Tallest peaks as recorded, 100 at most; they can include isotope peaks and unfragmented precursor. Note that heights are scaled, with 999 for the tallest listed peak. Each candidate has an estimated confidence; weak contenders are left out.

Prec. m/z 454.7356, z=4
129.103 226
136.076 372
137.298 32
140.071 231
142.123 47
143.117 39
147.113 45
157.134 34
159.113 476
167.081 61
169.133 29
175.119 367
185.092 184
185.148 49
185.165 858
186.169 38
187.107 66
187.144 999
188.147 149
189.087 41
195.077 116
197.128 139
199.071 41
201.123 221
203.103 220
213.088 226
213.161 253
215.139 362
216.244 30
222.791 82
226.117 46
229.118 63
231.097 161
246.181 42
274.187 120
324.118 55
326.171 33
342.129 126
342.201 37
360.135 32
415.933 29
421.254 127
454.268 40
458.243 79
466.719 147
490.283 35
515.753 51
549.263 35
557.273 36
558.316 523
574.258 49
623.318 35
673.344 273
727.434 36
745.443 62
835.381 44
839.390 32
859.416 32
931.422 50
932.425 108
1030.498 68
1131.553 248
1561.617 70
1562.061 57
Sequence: LVETEITDNKDHFVR
Confidence in the match: 0.99
Explained intensity: 34%
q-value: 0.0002
Protein: Sulfite oxidase (BJF96_g10197, A0A2J8CWI5)
Residues: 120-134
Organism: Verticillium dahliae
Neutral mass: 1814.913 Da
Ion assignments:
y1: 175.119
a2: 185.165
a2 iso1: 186.169
b2: 213.161
y2: 274.187
b3: 342.201
y3: 421.254
y7^2+: 458.243
y8^2+: 515.753
y9-H2O^2+: 557.273
y4: 558.316
y5: 673.344
y8: 1030.498
y9: 1131.553

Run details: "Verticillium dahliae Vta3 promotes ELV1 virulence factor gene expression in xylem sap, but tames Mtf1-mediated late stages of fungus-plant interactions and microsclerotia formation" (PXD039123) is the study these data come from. Organism: Verticillium dahliae JR2. Sample conditions: strain: JR2; material: mycelium; medium: potato dextrose medium; time: 5 days growth; extract: GFP-Trap pull-down eluate. Digestion enzyme: trypsin. Run on Q Exactive HF. Processing: isotope clusters collapsed and converted to charge 1; other peaks left as measured.